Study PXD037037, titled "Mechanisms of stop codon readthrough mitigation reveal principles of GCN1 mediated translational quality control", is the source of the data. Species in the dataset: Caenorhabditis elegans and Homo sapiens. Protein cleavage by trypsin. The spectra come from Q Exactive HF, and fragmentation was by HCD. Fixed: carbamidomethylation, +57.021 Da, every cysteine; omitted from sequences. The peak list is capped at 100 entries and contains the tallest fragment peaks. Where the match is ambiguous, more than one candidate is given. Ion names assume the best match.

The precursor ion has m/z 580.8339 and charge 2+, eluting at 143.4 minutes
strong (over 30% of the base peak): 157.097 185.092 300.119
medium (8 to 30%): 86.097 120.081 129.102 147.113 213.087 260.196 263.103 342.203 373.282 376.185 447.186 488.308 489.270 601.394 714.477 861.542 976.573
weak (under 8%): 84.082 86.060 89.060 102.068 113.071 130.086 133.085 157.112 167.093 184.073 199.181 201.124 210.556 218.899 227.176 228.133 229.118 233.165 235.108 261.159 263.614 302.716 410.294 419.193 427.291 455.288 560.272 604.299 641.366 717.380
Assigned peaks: imm(K-NH3) = 84.08 | a1+ = 86.06 | imm(L/I) = 86.10 | imm(F) = 120.08 | y1-H2O+ = 129.10 | y1-NH3+ = 130.09 | y1+ = 147.11 | a2+ = 157.10 | b2+ = 185.09 | int. LL-CO = 199.18 | int. LD-CO = 201.12 | int. LL = 227.18 | int. LD = 229.12 | int. FL-CO = 233.17 | int. DF-CO = 235.11 | y2+ = 260.20 | int. FL = 261.16 | int. DF = 263.10 | b3+ = 300.12 | int. LLD = 342.20 | y3+ = 373.28 | int. DFL = 376.19 | a4+ = 419.19 | b4+ = 447.19 | int. LLDL = 455.29 | y4+ = 488.31 | int. DFLL = 489.27 | b5+ = 560.27 | y5+ = 601.39 | y6+ = 714.48 | y7+ = 861.54 | y8+ = 976.57
Matches:
#1 (+26)-SADFLLDLLK (80%)